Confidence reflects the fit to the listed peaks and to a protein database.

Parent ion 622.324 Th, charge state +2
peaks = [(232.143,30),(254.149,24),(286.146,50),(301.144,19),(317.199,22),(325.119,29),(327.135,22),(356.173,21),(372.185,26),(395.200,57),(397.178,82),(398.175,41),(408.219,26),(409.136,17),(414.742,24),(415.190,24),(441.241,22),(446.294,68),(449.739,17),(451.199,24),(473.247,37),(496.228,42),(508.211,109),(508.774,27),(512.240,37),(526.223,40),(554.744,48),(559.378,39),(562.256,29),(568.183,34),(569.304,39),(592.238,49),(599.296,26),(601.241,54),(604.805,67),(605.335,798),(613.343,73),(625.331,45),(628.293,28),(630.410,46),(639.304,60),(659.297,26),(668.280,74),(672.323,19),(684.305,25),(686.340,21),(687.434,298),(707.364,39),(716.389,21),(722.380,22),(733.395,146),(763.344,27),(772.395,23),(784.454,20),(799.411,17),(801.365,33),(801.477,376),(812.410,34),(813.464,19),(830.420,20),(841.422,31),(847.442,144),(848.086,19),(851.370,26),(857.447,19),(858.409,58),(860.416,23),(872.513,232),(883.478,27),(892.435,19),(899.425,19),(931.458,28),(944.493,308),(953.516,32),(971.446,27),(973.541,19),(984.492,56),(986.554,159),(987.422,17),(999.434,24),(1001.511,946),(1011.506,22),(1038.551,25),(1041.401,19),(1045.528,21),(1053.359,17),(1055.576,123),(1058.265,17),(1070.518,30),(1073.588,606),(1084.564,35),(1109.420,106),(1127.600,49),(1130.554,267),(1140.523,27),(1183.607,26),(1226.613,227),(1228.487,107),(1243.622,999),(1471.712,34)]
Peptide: IEGPNQPLYGR
Posterior probability: 99%
Other possibilities: none found
Explained intensity: 34%
Cleavages seen: 8 of 10
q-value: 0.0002
Protein match: Eukaryotic translation initiation factor 5B (PDIGIT_LOCUS7114, A0A9W4UDN3)
Protein positions: 1017-1027
Neutral mass: 1242.633 Da
Residues whose order the peaks leave open: P7-L8, G10-R11
Matched peaks: y2 = 232.143 | y3 = 395.200 | int(GPNQ) = 397.178 | y5 = 605.335 | b6 = 639.304 | y6 = 733.395 | y7-NH3 = 830.420 | y7 = 847.442 | y8 = 944.493 | y9-NH3 = 984.492 | y9 = 1001.511 | y10 = 1130.554

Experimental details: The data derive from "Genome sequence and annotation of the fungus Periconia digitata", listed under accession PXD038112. Species of origin: Periconia digitata. The sample: strain: Y3 (CNCM I-4278); material: mycelium. Cleaved with trypsin. Acquisition instrument: timsTOF Pro.